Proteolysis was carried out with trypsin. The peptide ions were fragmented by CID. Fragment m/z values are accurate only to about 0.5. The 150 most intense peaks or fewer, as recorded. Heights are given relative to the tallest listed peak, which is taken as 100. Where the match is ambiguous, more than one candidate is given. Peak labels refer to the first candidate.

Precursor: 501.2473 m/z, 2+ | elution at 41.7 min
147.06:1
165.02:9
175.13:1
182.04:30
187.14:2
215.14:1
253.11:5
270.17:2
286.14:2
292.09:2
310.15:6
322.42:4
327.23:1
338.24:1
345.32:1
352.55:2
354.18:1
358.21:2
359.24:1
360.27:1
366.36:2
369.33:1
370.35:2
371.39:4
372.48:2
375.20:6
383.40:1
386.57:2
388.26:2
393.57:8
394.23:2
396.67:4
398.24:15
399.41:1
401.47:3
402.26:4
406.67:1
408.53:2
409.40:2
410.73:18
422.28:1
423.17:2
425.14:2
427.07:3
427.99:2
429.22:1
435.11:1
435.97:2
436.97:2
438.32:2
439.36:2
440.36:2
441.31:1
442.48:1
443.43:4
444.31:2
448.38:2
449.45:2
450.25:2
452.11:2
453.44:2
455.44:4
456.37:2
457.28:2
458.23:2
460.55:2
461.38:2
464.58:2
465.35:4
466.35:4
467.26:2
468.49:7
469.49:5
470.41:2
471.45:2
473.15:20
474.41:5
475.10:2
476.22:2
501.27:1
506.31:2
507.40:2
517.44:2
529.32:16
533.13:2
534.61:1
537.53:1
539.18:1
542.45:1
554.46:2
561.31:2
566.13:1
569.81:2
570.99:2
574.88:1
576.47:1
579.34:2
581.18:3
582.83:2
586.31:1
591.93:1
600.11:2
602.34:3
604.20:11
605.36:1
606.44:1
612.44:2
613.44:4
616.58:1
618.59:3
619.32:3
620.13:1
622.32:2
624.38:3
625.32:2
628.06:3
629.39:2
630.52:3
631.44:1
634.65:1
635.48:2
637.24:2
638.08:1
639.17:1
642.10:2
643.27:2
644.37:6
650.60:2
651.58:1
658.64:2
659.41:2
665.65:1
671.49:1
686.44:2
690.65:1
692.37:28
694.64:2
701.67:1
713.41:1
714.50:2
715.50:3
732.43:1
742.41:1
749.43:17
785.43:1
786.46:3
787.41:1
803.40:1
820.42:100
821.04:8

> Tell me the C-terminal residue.
The residue is tyrosine (Y).

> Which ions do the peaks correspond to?
182.04 = y1 +Y; 310.15 = y3 +GA; 473.15 = y4 +Y; 604.20 = y5 +M; 398.24 = b3 +RIQ; 529.32 = b4 +M; 692.37 = b5 +Y; 749.43 = b6 +G; 820.42 = b7 +A; 410.73 = b7^2; 165.02 = y1-NH3; 292.09 = y3-H2O; 399.41 = b3 isotope; 605.36 = y5 isotope

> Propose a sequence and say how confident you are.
{"RIQMYGAY": "almost certain, 99%"}

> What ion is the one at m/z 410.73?
m/z 410.73 is labelled b7^2, which refers to the first 7 residues (RIQMYGA), charge 2+.

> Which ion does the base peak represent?
What appears at m/z 820.42 is b7, namely the first 7 residues (RIQMYGA), charge 1+.

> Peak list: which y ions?
y1, y3, y4 and y5.

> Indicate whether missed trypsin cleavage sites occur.
Missed after R1; count 1.